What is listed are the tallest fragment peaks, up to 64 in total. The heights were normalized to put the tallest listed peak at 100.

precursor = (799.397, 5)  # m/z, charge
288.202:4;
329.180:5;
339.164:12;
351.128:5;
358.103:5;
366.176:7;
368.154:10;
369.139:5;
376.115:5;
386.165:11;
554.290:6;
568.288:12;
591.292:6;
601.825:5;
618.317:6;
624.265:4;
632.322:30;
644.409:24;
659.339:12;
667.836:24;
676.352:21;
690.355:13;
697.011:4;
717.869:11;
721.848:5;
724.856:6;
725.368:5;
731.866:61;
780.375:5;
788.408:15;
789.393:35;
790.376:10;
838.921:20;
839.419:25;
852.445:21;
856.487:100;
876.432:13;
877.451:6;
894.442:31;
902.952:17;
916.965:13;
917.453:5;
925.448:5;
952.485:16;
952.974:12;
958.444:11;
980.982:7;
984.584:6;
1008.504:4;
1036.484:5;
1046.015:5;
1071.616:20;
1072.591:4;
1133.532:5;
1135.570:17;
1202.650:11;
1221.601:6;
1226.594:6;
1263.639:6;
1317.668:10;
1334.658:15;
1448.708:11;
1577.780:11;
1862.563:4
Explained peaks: 288.202 = y2+, 644.409 = y6+, 856.487 = y8+, 984.584 = y9+, 1071.616 = y10+, 1202.650 = y11+, 601.825 = y11++, 1317.668 = y12+, 659.339 = y12++, 1448.708 = y13+, 724.856 = y13++, 1577.780 = y14+, 789.393 = y14++, 838.921 = y15++, 902.952 = y16++, 952.485 = y17++, 366.176 = b3+, 624.265 = b5+, 1135.570 = b9+, 568.288 = b9++, 1263.639 = b10+, 632.322 = b10++, 1334.658 = b11+, 667.836 = b11++, 731.866 = b12++, 788.408 = b13++, 852.445 = b14++, 916.965 = b15++, 980.982 = b16++, 780.375 = y14-H2O++, 894.442 = y16-NH3++, 1008.504 = y18-NH3++, 876.432 = b7-NH3+, 358.103 = int. EMD-H2O, 368.154 = int. QEQ-H2O, 376.115 = int. EMD, 386.165 = int. QEQ, 839.419 = y15++ iso1
Shortlist: {"VHEEEIRELQAQLQEQQ(+0.98)VQVEMDMSKPDLTAALR": "50%", "VHEEEIRELQAQLQEQQVQVEMDMSKPDLTAALR via the M+1 peak": "30%", "VHEEEIRELQAQLQEQQVQ(+0.98)VEMDMSKPDLTAALR": "10%", "VHEEEIRELQAQLQEQ(+0.98)QVQVEMDMSKPDLTAALR": "5%"}
From protein: Desmin (DES, P17661)
Location: 242-275
Taxon: Homo sapiens

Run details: Sample: Homo sapiens. Conditions of this sample: material: colon mucosa biopsy; clinical group: rheumatoid arthritis, gastrointestinal healthy; method: label-free LC-MS/MS, Q Exactive Plus, positive DDA. Enzyme: trypsin. Ions fragmented via HCD.